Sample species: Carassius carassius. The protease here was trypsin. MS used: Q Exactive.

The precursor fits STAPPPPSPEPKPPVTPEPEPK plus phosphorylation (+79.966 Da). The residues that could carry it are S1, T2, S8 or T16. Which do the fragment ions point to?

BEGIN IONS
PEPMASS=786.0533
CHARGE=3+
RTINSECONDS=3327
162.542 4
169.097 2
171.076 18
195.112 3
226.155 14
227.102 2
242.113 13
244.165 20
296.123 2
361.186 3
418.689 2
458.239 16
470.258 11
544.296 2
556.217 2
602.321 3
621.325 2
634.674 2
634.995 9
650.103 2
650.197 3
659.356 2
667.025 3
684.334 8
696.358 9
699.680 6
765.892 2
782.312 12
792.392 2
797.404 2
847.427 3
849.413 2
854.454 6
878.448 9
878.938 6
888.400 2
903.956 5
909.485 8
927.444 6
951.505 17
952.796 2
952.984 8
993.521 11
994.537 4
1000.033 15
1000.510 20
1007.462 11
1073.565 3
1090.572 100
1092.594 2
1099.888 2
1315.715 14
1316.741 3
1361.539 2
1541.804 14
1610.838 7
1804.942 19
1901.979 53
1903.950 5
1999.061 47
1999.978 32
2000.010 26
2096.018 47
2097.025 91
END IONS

y18 at 1999.978 and y19 at 2097.025: consistent with S8, not with T2. y18 at 1999.978 and y19 at 2097.025 can be explained by S8 but not by S1. Checked against y10 at 1090.572, y12 at 1315.715 and y14 at 1541.804: S8 fits, no fit for T16. The modification is on S8: STAPPPPS[Phospho]PEPKPPVTPEPEPK.

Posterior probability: 0.99
Labelled peaks: y10 = 1090.572, y19 = 2097.025, y18-H3PO4 = 1901.979, y19-H3PO4 = 1999.061, y18 = 1999.978, y18++ = 1000.510, y2 = 244.165, y17-H3PO4 = 1804.942, b2-H2O = 171.076, y18-H3PO4++ = 951.505, y19-H3PO4++ = 1000.033, y2-H2O = 226.155, y12 = 1315.715, y14 = 1541.804, b3-H2O = 242.113, y9 = 993.521, y4 = 470.258, y6 = 696.358, y8-H2O = 878.448, y15-H3PO4 = 1610.838, y16-H3PO4++ = 854.454, y19+++ = 699.680, y10-NH3 = 1073.565, internal-PP = 195.112, y7 = 797.404, internal-PPVTPE = 621.325, internal-PE = 227.102, internal-AP = 169.097, internal-PPPPS[Phospho] = 556.217